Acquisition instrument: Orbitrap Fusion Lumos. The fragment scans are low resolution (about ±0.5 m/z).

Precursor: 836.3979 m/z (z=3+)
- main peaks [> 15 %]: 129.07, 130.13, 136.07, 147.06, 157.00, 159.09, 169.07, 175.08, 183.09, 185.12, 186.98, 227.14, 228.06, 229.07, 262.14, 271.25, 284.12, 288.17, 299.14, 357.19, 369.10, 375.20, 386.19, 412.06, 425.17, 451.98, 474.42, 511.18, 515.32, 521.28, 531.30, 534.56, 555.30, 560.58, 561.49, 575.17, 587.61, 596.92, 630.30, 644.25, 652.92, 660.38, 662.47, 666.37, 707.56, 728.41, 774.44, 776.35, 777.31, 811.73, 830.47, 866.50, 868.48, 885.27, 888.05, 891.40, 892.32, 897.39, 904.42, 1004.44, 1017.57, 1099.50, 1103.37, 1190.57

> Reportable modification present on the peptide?
Yes. Reportable: oxidation on M6.

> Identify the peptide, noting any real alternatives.
* ISPATM[Oxidation]LEDEITWLDNFEPNR 0.99

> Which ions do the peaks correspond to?
y1 +R 175.08; y3 +PN 386.19; y4 +E 515.32; y6 +NF 776.35; y7 +D 891.40; y8 +L 1004.44; y9 +W 1190.57; b4 369.10; b10 1103.37; b15++ 866.50; y1-H2O 157.00; y5-H2O 644.25; b2-H2O 183.09; p-H2O+++ 830.47; Imm-W 159.09; y6 iso1 777.31; y7 iso1 892.32

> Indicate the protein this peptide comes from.
Ubiquitin carboxyl-terminal hydrolase 24 (Usp24, B1AY13), residues 1529 to 1549.

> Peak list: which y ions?
y1, y3, y4, y6, y7, y8 and y9.

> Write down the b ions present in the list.
b4, b10 and b15.

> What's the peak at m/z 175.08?
m/z 175.08 = y1; the last residue (R), charge 1+.